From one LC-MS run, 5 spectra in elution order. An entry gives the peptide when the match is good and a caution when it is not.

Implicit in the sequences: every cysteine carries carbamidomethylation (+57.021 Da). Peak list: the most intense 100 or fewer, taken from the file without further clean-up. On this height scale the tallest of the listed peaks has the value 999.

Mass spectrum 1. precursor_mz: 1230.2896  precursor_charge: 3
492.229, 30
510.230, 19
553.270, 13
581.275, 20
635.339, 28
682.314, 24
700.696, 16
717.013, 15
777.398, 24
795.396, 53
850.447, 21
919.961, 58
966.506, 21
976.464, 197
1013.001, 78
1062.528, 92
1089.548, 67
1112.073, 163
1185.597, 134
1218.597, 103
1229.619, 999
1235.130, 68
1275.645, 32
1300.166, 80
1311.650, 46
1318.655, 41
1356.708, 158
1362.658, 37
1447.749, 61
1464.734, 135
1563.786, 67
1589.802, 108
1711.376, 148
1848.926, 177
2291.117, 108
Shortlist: {"HEGSVATIGITAHAQDHLGEVVFVELPEDNTSVSK as its M+2 isotope": "90%"}
Theoretical neutral mass: 3685.8224 Da | Intensity explained: 75% | Bond coverage: 14 of 34
Fragment ions:
ion	m/z
b5-H2O	492.23
b5	510.23
b6	581.28
y6	635.34
b7	682.31
b8-H2O	777.40
b8	795.40
b18(2+)	919.96
y9	976.46
b20(2+)	1013.00
b21(2+)	1062.53
y10	1089.55
b22(2+)	1112.07
b23(2+)	1185.60
y11	1218.60
p(3+)	1229.62
b24(2+)	1235.13
y23(2+)	1275.65
y13	1464.73
y14	1563.79
y17	1848.93

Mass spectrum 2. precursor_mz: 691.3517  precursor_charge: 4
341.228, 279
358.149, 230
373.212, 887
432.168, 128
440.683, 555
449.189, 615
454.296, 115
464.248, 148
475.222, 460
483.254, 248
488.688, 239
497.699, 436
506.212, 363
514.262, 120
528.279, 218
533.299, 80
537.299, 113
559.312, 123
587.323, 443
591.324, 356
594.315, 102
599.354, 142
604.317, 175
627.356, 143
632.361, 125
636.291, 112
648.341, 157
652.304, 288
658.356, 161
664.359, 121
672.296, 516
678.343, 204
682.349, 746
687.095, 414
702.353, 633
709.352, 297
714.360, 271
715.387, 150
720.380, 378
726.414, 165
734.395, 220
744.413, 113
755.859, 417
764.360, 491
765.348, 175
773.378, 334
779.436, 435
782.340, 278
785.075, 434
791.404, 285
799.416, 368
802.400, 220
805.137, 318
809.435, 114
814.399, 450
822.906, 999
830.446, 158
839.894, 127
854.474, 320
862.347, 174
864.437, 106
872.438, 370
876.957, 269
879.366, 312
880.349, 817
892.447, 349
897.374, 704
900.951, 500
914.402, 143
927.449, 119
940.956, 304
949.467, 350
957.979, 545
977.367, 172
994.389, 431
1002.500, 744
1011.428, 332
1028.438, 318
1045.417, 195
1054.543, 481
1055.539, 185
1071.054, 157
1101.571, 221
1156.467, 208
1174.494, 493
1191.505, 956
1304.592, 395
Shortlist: {"QTYVLDKNGVVQLIYNNQFQPEK + an aluminium ion in place of three protons (+23.958 Da) (site open)": "90%"}
Fragment ions:
ion	m/z
y7-NH3(2+)	449.19
b4-NH3	475.22
y8-NH3(2+)	506.21
b5-H2O	587.32
b12-H2O(2+)	664.36
y5	672.30
p-NH3(4+)	687.10
b6-H2O	702.35
y11(2+)	709.35
y12-H2O(2+)	764.36
y12(2+)	773.38
y6-H2O	782.34
y13-NH3(2+)	814.40
y13(2+)	822.91
b7-H2O	830.45
y14(2+)	872.44
y15-NH3(2+)	892.45
y7-NH3	897.37
y15(2+)	900.95
y7	914.40
y16-NH3(2+)	949.47
y16(2+)	957.98
b9-NH3	1002.50
y8-NH3	1011.43
y8	1028.44
b10-NH3	1101.57
y9-NH3	1174.49
y9	1191.51
y10	1304.59

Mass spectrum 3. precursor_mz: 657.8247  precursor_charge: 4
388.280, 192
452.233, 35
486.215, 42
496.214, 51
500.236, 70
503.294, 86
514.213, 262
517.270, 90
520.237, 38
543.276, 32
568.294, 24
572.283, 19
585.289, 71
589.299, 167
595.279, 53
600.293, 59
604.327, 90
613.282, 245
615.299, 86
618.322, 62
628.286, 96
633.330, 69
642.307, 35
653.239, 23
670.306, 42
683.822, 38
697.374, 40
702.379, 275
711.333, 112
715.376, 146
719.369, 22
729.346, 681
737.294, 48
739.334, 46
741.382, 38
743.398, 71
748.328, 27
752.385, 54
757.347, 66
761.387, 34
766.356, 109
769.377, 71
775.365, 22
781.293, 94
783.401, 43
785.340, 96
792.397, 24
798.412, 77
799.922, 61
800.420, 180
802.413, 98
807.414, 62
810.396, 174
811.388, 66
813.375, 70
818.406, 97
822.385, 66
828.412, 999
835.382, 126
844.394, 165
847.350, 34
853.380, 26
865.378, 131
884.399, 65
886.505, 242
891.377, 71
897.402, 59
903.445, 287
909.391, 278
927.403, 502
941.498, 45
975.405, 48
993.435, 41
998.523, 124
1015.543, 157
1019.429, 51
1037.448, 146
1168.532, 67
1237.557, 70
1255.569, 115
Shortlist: unidentified

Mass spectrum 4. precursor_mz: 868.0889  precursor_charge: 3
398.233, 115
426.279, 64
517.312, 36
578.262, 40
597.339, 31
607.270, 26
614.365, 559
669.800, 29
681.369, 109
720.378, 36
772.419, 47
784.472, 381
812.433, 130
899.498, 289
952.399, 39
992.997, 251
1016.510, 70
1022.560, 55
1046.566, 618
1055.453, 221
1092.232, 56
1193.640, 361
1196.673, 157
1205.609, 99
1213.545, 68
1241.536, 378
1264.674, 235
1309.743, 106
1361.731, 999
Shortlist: {"STTK[Methyl]FDSGCGWPAFFDGLPGAITR": "20%", "STTKFD[Methyl]SGCGWPAFFDGLPGAITR": "15%"}
Localization is not certain.
Fragment ions for the leading candidate:
ion	m/z
y5	517.31
PAFFD internal	578.26
y6-NH3	597.34
y6	614.37
b12(2+)	669.80
y13(2+)	681.37
y8	784.47
y9	899.50
y10	1046.57
b10	1055.45
y11	1193.64
a11	1213.55
b11	1241.54
y12	1264.67
y13	1361.73

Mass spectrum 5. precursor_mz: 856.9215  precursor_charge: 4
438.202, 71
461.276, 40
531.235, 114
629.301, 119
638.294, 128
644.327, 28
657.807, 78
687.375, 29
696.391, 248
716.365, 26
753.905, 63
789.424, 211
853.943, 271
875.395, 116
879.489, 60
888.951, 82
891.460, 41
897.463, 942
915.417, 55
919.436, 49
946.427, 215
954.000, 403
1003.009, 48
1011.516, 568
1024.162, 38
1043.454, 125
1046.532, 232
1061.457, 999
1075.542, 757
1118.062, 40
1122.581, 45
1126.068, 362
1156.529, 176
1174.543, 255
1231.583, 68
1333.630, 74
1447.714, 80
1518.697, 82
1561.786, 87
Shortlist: {"LLGASFFDADLTGADLSEADLRGADFSLANVTK + an aluminium ion in place of three protons (+23.958 Da) (site open)": "90%"}
Fragment ions:
ion	m/z
y4	461.28
y13-H2O(2+)	687.38
y13(2+)	696.39
y14(2+)	753.91
y15(2+)	789.42
y16(2+)	853.94
b8	875.40
y8	879.49
y17-NH3(2+)	888.95
y17(2+)	897.46
b9	946.43
y18(2+)	954.00
y19-NH3(2+)	1003.01
y19(2+)	1011.52
y29(3+)	1024.16
b10-H2O	1043.45
b10	1061.46
y21(2+)	1075.54
y11	1122.58
y22(2+)	1126.07
b11-H2O	1156.53
b11	1174.54
b15	1518.70

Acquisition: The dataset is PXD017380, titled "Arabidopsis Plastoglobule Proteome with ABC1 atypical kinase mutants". Sample: Arabidopsis thaliana. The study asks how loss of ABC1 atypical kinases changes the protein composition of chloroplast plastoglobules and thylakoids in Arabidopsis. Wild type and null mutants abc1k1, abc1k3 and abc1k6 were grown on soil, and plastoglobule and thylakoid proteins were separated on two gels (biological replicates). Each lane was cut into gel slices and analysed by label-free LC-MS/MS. Sample conditions: strain: Col-0; time: 2.5 weeks growth; medium: soil, 16 hour photoperiod. Protease for the digest: trypsin. Instrument of acquisition: Q Exactive.